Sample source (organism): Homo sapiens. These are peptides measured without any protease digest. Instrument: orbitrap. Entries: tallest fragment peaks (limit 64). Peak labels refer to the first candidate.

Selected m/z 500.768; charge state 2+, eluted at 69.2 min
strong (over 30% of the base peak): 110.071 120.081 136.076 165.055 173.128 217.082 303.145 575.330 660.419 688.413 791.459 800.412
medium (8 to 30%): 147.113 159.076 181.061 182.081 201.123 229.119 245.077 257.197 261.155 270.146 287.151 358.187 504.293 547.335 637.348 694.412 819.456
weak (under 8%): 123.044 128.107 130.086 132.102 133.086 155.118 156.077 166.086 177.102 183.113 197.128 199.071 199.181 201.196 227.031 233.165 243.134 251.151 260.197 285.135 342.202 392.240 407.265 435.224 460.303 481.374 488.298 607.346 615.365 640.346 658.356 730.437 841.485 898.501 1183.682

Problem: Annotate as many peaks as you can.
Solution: 182.081 y1; 800.412 y6; 201.123 b2; 504.293 b4; 575.330 b5; 688.413 b6; 819.456 b7; 183.113 b2-H2O; 173.128 a2; 547.335 a5; 660.419 a6; 791.459 a7; 488.298 internal IFRA; 120.081 immonium F; 136.076 immonium Y

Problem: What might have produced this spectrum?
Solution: SIFRALMY (0.99)
Looks chimeric with: TGFSSLFLK/2 at m/z 500.28, with 147.113 y1; 159.076 b2; 260.197 y2; 407.265 y3; 694.412 y6; 841.485 y7; 898.501 y8